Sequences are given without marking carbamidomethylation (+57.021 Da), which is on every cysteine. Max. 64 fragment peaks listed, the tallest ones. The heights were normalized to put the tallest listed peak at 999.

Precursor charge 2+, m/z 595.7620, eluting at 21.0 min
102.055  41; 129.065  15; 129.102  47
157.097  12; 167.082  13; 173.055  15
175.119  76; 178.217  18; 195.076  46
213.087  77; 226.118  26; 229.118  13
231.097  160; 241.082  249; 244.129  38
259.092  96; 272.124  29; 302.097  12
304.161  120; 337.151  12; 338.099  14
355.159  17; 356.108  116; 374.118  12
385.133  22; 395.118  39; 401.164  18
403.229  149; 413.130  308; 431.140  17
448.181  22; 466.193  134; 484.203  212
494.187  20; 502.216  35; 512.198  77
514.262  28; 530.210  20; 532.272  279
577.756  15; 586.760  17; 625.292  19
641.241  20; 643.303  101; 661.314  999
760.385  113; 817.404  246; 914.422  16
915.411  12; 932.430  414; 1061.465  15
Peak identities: 175.119 y1 +R, 304.161 y2 +E, 403.229 y3 +V, 532.272 y4 +E, 661.314 y5 +E, 760.385 y6 +V, 817.404 y7 +G, 932.430 y8 +D, 1061.465 y9 +E, 259.092 b2 +EE, 374.118 b3 +D, 431.140 b4 +G, 530.210 b5 +V, 514.262 y4-H2O, 643.303 y5-H2O, 914.422 y8-H2O, 915.411 y8-NH3, 241.082 b2-H2O, 356.108 b3-H2O, 413.130 b4-H2O, 512.198 b5-H2O, 641.241 b6-H2O, 102.055 a1, 231.097 a2, 502.216 a5, 586.760 precursor-H2O++, 129.102 internal GV-CO, 157.097 internal GV, 173.055 internal DG, 229.118 internal VE, 272.124 internal DGV, 302.097 internal EDG, 401.164 internal EDGV
Proposed peptide: EEDGVEEVER
Estimated confidence: almost certain
Formula: C47H75N13O23; Theoretical neutral mass: 1189.5099 Da; Bonds covered: 9 of 9; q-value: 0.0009; Neutral mass: 1189.509 Da; Order taken from the database: none

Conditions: Sample conditions: run type: standard; material: synthetic tryptic peptide pool. The mass spectrometer used was Orbitrap Fusion ETD, with HCD as the fragmentation method. Sample: chemically synthesised peptides.